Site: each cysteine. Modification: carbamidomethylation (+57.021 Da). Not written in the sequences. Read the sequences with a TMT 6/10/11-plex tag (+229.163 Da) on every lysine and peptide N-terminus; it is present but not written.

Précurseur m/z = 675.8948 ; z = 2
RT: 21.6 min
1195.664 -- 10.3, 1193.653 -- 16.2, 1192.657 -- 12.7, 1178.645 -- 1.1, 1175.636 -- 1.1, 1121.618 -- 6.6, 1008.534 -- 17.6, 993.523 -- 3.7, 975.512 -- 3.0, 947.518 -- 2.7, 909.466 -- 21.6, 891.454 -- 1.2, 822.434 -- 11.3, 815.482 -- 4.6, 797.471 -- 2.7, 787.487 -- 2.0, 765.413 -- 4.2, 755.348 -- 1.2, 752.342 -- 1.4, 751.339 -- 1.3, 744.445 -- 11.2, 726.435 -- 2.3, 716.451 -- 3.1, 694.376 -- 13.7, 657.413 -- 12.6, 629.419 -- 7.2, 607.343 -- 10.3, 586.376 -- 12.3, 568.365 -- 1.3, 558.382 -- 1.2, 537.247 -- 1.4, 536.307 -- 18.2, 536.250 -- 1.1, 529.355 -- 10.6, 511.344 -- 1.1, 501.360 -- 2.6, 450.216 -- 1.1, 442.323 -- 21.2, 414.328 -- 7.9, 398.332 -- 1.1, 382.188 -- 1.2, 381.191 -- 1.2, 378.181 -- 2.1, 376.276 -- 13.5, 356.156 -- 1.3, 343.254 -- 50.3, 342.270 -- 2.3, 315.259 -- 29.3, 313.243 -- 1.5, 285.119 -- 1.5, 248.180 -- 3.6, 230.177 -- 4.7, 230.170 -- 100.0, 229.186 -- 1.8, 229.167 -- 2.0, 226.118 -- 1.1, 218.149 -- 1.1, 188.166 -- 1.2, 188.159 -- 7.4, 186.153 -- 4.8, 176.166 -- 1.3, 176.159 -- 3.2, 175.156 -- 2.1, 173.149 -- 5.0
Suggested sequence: LVSGASACK - confident
Mods: only the fixed ones
Monoisotopic mass: 1349.7743 Da
Bond coverage: 8 of 8
Order not shown by the fragments: none
Ions assigned: [(230.170, "intact tag"), (315.259, "a1"), (343.254, "b1"), (376.276, "y1"), (414.328, "a2"), (442.323, "b2"), (501.360, "a3"), (511.344, "b3-H2O"), (529.355, "b3"), (536.307, "y2"), (558.382, "a4"), (568.365, "b4-H2O"), (586.376, "b4"), (607.343, "y3"), (629.419, "a5"), (657.413, "b5"), (694.376, "y4"), (716.451, "a6"), (726.435, "b6-H2O"), (744.445, "b6"), (765.413, "y5"), (787.487, "a7"), (797.471, "b7-H2O"), (815.482, "b7"), (822.434, "y6"), (891.454, "y7-H2O"), (909.466, "y7"), (947.518, "a8"), (975.512, "b8"), (1008.534, "y8")]

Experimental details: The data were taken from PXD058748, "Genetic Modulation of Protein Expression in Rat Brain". Species: Rattus norvegicus. Sample conditions: material: whole brain. The protein sample was treated with trypsin for digestion. Spectra were recorded on Orbitrap Fusion using HCD fragmentation.